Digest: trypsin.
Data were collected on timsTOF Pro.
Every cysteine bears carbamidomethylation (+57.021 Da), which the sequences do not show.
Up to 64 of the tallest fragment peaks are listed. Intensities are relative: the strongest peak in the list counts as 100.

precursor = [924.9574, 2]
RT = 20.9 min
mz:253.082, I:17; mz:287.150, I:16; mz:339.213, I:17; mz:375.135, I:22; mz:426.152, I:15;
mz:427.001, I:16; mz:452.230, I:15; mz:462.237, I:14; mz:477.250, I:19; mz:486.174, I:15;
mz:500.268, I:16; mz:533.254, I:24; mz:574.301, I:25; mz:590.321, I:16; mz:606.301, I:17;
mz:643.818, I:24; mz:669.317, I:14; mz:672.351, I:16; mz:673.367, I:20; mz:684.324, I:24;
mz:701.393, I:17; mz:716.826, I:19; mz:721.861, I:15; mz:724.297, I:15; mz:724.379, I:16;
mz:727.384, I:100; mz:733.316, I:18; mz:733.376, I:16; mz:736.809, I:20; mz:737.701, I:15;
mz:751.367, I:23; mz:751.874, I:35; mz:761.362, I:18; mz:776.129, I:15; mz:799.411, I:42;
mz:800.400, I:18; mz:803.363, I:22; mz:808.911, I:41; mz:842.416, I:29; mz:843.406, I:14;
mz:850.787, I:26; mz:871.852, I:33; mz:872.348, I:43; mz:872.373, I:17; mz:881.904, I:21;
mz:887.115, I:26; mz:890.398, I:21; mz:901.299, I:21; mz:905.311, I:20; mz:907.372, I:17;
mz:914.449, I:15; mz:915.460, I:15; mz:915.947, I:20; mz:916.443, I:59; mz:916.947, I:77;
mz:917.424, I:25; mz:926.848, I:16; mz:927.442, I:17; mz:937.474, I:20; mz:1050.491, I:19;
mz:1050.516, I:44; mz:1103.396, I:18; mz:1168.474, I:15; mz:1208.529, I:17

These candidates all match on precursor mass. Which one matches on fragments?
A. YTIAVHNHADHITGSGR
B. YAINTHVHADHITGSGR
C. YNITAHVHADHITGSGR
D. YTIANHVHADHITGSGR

B, which is YAINTHVHADHITGSGR. b and y ions that find a matching peak: 6 for A, 9 for B, 7 for C and 7 for D.

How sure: secure, 99%
Annotation: 462.237 is b4+; 477.250 is y5+; 590.321 is y6+; 643.818 is y12++; 727.384 is y7+; 751.367 is y14++; 751.874 is y14++ isotope; 799.411 is b7+; 800.400 is b15-H2O++; 842.416 is y8+; 915.947 is precursor-H2O++; 916.443 is precursor-NH3++; 916.947 is precursor-NH3++ isotope; 1050.516 is y10+